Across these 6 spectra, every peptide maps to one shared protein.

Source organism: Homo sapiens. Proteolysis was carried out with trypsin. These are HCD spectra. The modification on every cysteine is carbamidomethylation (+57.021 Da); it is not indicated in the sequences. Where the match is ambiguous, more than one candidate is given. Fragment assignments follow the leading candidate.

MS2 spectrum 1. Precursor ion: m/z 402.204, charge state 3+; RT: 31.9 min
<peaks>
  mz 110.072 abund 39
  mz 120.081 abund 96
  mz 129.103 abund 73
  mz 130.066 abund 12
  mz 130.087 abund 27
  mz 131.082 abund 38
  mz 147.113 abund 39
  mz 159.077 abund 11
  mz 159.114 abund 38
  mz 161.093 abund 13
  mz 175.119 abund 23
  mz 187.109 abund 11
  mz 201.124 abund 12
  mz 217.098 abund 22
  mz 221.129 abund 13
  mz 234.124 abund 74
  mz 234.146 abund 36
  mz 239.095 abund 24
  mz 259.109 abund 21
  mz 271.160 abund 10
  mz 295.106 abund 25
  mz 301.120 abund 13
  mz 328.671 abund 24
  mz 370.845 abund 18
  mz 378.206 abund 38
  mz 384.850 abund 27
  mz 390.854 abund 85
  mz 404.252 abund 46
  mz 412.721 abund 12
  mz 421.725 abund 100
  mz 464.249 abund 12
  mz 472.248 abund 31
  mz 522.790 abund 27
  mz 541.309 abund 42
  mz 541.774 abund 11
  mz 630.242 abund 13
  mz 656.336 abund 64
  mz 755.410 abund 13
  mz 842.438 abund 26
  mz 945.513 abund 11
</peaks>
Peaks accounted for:
Imm-H: 110.072
Imm-F: 120.081
y(1)-H2O: 129.103
y(1)-NH3: 130.087
y(1): 147.113
internal-SV-CO: 159.114
internal-SV: 187.109
internal-IS: 201.124
a(2): 234.124
y(2): 234.146
y(5)++: 271.160
y(6)++: 328.671
y(7)++: 378.206
y(4): 404.252
y(8)-H2O++: 412.721
y(8)++: 421.725
y(9)++: 472.248
y(5): 541.309
y(6): 656.336
y(7): 755.410
y(8): 842.438
Putative peptide: NFTSVDHGISK
Probability: 99%
Competing matches: none found

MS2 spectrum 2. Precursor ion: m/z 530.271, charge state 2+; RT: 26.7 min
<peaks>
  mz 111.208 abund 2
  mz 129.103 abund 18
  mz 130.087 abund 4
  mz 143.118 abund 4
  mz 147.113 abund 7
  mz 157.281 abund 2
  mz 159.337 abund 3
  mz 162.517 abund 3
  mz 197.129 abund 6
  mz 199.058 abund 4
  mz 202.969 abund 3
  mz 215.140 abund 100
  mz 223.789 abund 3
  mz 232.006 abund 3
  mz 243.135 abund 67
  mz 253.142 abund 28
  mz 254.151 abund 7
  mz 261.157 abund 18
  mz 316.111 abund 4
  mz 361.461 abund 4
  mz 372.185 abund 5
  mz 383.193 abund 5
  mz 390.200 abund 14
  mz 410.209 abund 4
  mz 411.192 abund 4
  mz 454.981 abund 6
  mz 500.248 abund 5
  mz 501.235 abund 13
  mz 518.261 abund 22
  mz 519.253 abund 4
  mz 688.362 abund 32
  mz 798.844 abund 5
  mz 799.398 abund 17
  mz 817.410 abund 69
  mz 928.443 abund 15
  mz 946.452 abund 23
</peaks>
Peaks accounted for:
y(1)-H2O: 129.103
y(1)-NH3: 130.087
y(1): 147.113
a(2): 215.140
b(2): 243.135
y(2): 261.157
y(3): 390.200
b(4)-H2O: 411.192
y(4)-H2O: 500.248
y(4)-NH3: 501.235
y(4): 518.261
y(6): 688.362
y(7): 817.410
y(8)-H2O: 928.443
y(8): 946.452
Putative peptide: LEEGIQENK
Probability: 99%
Competing matches: none found

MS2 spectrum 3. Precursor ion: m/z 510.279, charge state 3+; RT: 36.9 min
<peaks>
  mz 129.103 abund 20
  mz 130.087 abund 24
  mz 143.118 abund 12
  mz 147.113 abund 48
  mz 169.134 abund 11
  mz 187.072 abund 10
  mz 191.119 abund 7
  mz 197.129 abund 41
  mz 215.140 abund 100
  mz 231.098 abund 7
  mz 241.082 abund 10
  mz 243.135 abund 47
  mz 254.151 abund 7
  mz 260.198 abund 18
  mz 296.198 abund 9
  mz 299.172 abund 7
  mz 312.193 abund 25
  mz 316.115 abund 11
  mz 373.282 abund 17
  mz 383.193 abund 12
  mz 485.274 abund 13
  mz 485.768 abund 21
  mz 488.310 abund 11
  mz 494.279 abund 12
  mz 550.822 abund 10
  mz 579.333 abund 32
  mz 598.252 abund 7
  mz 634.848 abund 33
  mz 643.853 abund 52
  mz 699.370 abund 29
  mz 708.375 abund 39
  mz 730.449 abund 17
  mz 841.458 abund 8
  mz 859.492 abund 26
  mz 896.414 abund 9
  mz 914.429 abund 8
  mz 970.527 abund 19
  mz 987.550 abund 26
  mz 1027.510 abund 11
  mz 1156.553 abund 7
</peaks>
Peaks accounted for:
y(1)-H2O: 129.103
y(1)-NH3: 130.087
y(1): 147.113
internal-EG: 187.072
a(2): 215.140
b(2): 243.135
y(2): 260.198
internal-GIQ: 299.172
internal-EEG: 316.115
y(3): 373.282
y(8)-H2O++: 485.274
y(8)-NH3++: 485.768
y(4): 488.310
y(8)++: 494.279
y(9)++: 550.822
y(10)++: 579.333
y(11)-H2O++: 634.848
y(11)++: 643.853
y(12)-H2O++: 699.370
y(12)++: 708.375
y(6): 730.449
y(7): 859.492
y(8)-NH3: 970.527
y(8): 987.550
b(10): 1156.553
Putative peptide: LEEGIQENKDLIK
Probability: 99%
Competing matches: none found

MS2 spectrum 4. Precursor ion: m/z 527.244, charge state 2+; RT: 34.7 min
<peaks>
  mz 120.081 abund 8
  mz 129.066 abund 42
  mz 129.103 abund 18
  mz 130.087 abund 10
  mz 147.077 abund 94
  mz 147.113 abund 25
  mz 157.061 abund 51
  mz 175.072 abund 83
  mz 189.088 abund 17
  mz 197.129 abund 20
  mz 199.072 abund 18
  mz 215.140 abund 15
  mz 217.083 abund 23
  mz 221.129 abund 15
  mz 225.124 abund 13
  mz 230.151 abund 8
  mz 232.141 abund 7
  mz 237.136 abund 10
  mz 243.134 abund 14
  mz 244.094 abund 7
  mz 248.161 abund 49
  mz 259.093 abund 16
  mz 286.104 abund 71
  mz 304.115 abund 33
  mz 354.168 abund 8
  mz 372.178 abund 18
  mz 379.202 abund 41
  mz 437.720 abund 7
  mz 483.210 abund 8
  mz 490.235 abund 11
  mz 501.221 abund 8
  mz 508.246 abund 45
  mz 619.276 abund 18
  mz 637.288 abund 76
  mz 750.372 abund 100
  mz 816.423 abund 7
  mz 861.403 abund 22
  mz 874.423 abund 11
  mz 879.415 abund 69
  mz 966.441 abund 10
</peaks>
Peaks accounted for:
y(1)-H2O: 129.103
y(1)-NH3: 130.087
a(2): 147.077
y(1): 147.113
b(2)-H2O: 157.061
b(2): 175.072
internal-SE-CO: 189.088
internal-SE-H2O: 199.072
internal-EL-CO: 215.140
internal-SE: 217.083
internal-EL-H2O: 225.124
y(2)-H2O: 230.151
internal-EL: 243.134
y(2): 248.161
internal-EE: 259.093
b(3)-H2O: 286.104
b(3): 304.115
internal-ELE-H2O: 354.168
internal-ELE: 372.178
y(3): 379.202
y(4)-H2O: 490.235
internal-ELEE: 501.221
y(4): 508.246
y(5)-H2O: 619.276
y(5): 637.288
y(6): 750.372
y(7)-H2O: 861.403
y(7): 879.415
y(8): 966.441
Putative peptide: SSELEEMTK
Probability: 99%
Competing matches: none found

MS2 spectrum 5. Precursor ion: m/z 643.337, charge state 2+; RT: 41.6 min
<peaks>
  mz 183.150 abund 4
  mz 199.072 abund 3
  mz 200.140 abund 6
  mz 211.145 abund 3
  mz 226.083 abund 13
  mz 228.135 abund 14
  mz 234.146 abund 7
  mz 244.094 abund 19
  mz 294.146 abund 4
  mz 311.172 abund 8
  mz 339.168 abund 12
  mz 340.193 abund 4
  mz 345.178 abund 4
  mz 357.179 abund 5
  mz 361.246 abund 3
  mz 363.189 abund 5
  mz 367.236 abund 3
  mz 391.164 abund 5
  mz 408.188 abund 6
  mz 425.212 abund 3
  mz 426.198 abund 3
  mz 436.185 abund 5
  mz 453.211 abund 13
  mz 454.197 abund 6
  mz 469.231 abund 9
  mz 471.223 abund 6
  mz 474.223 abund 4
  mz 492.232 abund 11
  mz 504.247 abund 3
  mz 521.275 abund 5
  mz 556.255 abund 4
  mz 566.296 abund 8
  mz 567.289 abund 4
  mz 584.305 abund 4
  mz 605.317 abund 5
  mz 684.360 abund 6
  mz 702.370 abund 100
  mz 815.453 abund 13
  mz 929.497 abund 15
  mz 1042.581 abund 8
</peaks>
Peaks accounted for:
internal-IP-CO: 183.150
internal-NL-CO: 200.140
internal-IP: 211.145
b(2)-H2O: 226.083
internal-NL: 228.135
y(2): 234.146
b(2): 244.094
b(3)-H2O: 339.168
y(3)-H2O: 345.178
b(3): 357.179
y(3): 363.189
b(4)-H2O: 453.211
b(4)-NH3: 454.197
internal-PIEE: 469.231
b(4): 471.223
y(4)-H2O: 474.223
y(4): 492.232
b(5)-H2O: 566.296
b(5): 584.305
y(5): 605.317
y(6)-H2O: 684.360
y(6): 702.370
y(7): 815.453
y(8): 929.497
y(9): 1042.581
Putative peptide: ENLNIPIEESK
Probability: 99%
Competing matches: none found

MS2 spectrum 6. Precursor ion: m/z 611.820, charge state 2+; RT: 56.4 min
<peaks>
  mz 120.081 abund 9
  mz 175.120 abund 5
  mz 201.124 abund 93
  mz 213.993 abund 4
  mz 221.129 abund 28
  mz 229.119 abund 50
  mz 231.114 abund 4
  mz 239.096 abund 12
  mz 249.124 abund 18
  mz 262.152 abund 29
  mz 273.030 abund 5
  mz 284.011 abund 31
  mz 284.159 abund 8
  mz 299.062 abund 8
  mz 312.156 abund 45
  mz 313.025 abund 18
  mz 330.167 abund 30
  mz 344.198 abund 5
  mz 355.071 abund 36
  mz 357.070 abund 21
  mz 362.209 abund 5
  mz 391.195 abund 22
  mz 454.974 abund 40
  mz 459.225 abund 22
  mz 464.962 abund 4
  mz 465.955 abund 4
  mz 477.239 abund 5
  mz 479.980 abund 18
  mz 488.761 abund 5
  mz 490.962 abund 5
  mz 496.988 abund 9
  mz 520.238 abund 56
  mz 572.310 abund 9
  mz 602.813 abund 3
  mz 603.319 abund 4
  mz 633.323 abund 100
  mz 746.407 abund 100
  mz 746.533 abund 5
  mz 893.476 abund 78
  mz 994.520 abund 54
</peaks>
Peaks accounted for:
Imm-F: 120.081
y(1): 175.120
a(2): 201.124
internal-TF-CO: 221.129
b(2): 229.119
internal-TF-H2O: 231.114
internal-TF: 249.124
y(2): 262.152
b(3)-H2O: 312.156
b(3): 330.167
internal-LTF-H2O: 344.198
internal-LTF: 362.209
y(3): 391.195
b(4)-H2O: 459.225
b(4): 477.239
y(8)-H2O++: 488.761
y(4): 520.238
b(5)-H2O: 572.310
prec-H2O++: 602.813
prec-H2O++ 13C: 603.319
y(5): 633.323
y(6): 746.407
y(7): 893.476
y(8): 994.520
Putative peptide: DLTFLLEESR
Probability: 99%
Competing matches: none found

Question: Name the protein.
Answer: Synaptonemal complex protein 1 (SYCP1, Q15431).

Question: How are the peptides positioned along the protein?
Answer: LEEGIQENK (162-170), LEEGIQENKDLIK (162-174), DLTFLLEESR (284-293), SSELEEMTK (416-424), NFTSVDHGISK (823-833), ENLNIPIEESK (869-879).

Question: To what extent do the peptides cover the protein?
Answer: Covered: 54 of 976 residues = 6%.